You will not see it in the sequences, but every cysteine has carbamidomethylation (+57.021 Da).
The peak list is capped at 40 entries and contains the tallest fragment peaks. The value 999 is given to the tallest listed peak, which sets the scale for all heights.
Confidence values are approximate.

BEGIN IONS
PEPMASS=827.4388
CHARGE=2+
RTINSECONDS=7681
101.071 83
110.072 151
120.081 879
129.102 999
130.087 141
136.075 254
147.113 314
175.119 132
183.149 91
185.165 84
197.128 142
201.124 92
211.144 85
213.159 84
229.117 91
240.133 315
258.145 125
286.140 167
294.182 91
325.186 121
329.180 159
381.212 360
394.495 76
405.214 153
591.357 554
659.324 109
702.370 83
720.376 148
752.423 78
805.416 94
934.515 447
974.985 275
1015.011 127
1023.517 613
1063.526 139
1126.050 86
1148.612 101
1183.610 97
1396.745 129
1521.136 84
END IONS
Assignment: KETFDVTLEPLSFK (prob. 0.99)
Mods: none | Precursor mass error: -1.9 ppm | Intensity explained: 59% | From protein: Coagulation factor XIII A chain (F13A1, P00488) | Taxon: Homo sapiens | Neutral mass: 1652.863 Da | Order not fixed by the main ion series: K1-E2, T3-F4, D5-V6, T7-E9, P10-L11
Assigned peaks:
* 129.102 = y1-H2O
* 120.081 = immonium F
* 591.357 = y5
* 934.515 = y8
* 381.212 = y3
* 240.133 = b2-H2O
* 147.113 = y1
* 130.087 = y1-NH3
* 1063.526 = b9
* 1396.745 = y12
* 258.145 = b2
* 1148.612 = y10
* 201.124 = int. VT
* 294.182 = y2
* 183.149 = int. PL-CO
* 211.144 = int. PL
* 702.370 = y6-H2O

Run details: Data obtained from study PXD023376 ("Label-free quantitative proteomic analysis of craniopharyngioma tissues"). The biological source of the sample is Homo sapiens. Sample conditions: material: tumor tissue; clinical group: papillary craniopharyngioma. The peptides come from proteins digested with trypsin. MS2 spectra: HCD, acquired on Q Exactive Plus.